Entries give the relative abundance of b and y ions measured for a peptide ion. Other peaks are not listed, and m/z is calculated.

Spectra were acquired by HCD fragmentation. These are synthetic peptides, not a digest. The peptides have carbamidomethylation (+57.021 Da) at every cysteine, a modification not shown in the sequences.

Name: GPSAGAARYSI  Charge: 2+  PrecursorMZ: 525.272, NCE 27
132.1019=4% y1
155.0815=23% b2
219.1339=5% y2
242.1135=24% b3
313.1506=12% b4
370.1721=3% b5
382.1973=1% y3
441.2092=3% b6
459.7250=5% b10++
496.7616=18% y10++
538.2984=5% y4
609.3355=23% y5
668.3475=4% b8
680.3726=24% y6
737.3940=100% y7
808.4312=44% y8
831.4108=5% b9
895.4632=58% y9
918.4428=4% b10

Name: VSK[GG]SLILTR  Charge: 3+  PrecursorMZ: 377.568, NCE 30
175.1190=22% y1
187.1077=5% b2
195.1290=2% y3++
251.6710=2% y4++
276.1666=30% y2
389.2507=100% y3
429.2456=2% b3
502.3347=42% y4
516.2776=2% b4
615.4188=7% y5
629.3617=8% b5
702.4509=21% y6
742.4457=1% b6

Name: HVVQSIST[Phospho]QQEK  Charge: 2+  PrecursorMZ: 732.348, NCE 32
147.1128=9% y1
237.1346=100% b2
276.1554=7% y2
336.2030=25% b3
464.2616=12% b4
532.2725=9% y4
664.3777=13% b6
751.4097=6% b7
1000.4347=15% y8
1227.5616=29% y10